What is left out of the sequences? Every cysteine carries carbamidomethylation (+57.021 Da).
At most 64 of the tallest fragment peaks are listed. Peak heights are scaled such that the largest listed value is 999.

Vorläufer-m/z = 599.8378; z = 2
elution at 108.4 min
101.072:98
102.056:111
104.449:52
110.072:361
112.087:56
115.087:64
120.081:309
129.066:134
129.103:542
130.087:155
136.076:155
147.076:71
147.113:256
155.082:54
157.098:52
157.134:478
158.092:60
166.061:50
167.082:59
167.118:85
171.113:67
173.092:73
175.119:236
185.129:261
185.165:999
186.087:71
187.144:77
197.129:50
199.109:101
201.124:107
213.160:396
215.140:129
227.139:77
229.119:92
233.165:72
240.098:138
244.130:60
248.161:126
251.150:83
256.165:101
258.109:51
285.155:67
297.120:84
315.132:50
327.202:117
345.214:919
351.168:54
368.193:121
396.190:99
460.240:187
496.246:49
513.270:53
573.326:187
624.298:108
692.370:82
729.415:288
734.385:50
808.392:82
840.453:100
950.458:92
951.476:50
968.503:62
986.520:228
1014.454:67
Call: LVEQGVLDPTK 99%
Molecular formula: C53H91N13O18; Mass error: +0.5 ppm; Backbone bonds with an ion: 7 of 10; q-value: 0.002; Protein match: Chaperonin GroEL (groEL, Q7WNS4); Precursor neutral mass: 1197.661 Da; Order not fixed by the main ion series: L1-V2, E3-Q4, G5-V6
Peak assignments: {"185.165": "a2", "345.214": "y3", "129.103": "y1-H2O", "213.160": "b2", "729.415": "y7", "147.113": "y1", "986.520": "y9", "460.240": "y4", "573.326": "y5", "130.087": "y1-NH3", "240.098": "int EQ-H2O", "248.161": "y2", "327.202": "y3-H2O", "102.056": "imm(E)", "201.124": "int VE-CO", "199.109": "int PT", "840.453": "y8-NH3", "101.072": "imm(Q)", "229.119": "int VE", "297.120": "int EQG-H2O", "186.087": "int QG", "171.113": "int PT-CO", "285.155": "int QGV", "968.503": "y9-H2O", "158.092": "int QG-CO", "157.098": "int GV", "258.109": "int EQ", "315.132": "int EQG"}

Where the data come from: Organism: Bordetella bronchiseptica. Experimental condition: material: cells; medium: Stainer-Scholte medium. Peptides were generated by digestion with trypsin. MS/MS acquired on Q Exactive.